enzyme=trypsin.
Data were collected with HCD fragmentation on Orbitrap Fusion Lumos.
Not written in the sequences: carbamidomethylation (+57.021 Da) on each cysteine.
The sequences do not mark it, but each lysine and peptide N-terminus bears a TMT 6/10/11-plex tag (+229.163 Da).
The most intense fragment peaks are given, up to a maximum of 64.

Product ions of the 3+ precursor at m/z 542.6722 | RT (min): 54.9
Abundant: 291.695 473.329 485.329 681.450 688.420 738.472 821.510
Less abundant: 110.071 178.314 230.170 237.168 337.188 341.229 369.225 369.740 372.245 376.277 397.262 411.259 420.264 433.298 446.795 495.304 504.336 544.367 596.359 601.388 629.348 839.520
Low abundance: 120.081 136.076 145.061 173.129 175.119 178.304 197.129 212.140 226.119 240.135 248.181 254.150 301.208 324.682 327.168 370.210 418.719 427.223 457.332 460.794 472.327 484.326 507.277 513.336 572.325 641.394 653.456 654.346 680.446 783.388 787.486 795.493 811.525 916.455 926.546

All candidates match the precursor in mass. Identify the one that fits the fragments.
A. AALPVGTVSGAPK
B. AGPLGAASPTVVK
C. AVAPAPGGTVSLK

A = AALPVGTVSGAPK. The b and y ion matches total 13 for A, 2 for B and 2 for C.

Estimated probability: 99%
Matched peaks:
376.277,y1
473.329,y2
237.168,y2++
544.367,y3
601.388,y4
688.420,y5
787.486,y6
301.208,b1
372.245,b2
485.329,b3
681.450,b5
738.472,b6
839.520,b7
821.510,b7-H2O
457.332,a3
653.456,a5
811.525,a7
145.061,internal-SG
197.129,internal-PV
226.119,internal-GAP
254.150,internal-PVG
230.170,intact tag
Probably mixed in: GGYFEM(+15.99)TNLPPR (3+), giving y1 175.119, y3 369.225, b3 507.277, b4 654.346, b5 783.388